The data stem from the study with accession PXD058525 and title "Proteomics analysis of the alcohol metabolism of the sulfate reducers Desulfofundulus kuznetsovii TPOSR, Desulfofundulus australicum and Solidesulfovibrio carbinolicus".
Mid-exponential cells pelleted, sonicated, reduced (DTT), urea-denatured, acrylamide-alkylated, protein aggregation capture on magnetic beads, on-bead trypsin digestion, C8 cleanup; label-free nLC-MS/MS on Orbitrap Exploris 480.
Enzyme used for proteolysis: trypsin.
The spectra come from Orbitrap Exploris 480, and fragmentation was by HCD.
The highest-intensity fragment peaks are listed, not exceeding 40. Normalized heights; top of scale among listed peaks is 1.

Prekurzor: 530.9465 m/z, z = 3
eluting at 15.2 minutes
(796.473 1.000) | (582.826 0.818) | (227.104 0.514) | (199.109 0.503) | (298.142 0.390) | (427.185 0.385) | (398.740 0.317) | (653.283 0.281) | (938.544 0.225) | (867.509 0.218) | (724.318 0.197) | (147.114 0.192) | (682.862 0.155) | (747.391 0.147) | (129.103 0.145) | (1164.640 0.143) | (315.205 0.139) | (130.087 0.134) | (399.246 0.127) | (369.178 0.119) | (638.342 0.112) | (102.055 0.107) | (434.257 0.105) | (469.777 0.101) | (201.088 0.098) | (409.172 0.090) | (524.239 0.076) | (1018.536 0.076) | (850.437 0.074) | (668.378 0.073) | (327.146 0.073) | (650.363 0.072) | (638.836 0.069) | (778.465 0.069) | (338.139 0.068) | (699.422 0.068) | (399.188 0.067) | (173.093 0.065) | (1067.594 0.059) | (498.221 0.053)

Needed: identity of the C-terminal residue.
K, that is, lysine.

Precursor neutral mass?
1589.818 Da, obtained as 3 × (m/z − 1.00728).

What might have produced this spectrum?
PEAEPEAAPERVPAK
Confidence: confident

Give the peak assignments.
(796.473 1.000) [y7] | (582.826 0.818) [y11²⁺] | (227.104 0.514) [b2] | (199.109 0.503) [a2] | (298.142 0.390) [b3] | (427.185 0.385) [b4] | (398.740 0.317) [y7²⁺] | (653.283 0.281) [b6] | (938.544 0.225) [y9] | (867.509 0.218) [y8] | (724.318 0.197) [b7] | (147.114 0.192) [y1] | (682.862 0.155) [y13²⁺] | (747.391 0.147) [y14²⁺] | (129.103 0.145) [y1-H2O] | (1164.640 0.143) [y11] | (315.205 0.139) [y3] | (130.087 0.134) [y1-NH3] | (399.246 0.127) [?] | (369.178 0.119) [internal PEAA] | (638.342 0.112) [y12-H2O²⁺] | (102.055 0.107) [imm E] | (434.257 0.105) [y8²⁺] | (469.777 0.101) [y9²⁺] | (201.088 0.098) [internal EA] | (409.172 0.090) [b4-H2O] | (524.239 0.076) [b5] | (1018.536 0.076) [?] | (850.437 0.074) [?] | (668.378 0.073) [?] | (327.146 0.073) [?] | (650.363 0.072) [internal PERVPA] | (638.836 0.069) [y12-NH3²⁺] | (778.465 0.069) [y7-H2O] | (338.139 0.068) [?] | (699.422 0.068) [y6] | (399.188 0.067) [a4] | (173.093 0.065) [internal EA-CO] | (1067.594 0.059) [y10] | (498.221 0.053) [?]

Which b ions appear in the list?
b2, b3, b4, b5, b6 and b7.

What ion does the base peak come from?
m/z 796.473 is identified as y7, representing the last 7 residues (PERVPAK), charge 1+.

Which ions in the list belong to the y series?
y1, y3, y6, y7, y8, y9, y10, y11, y13 and y14.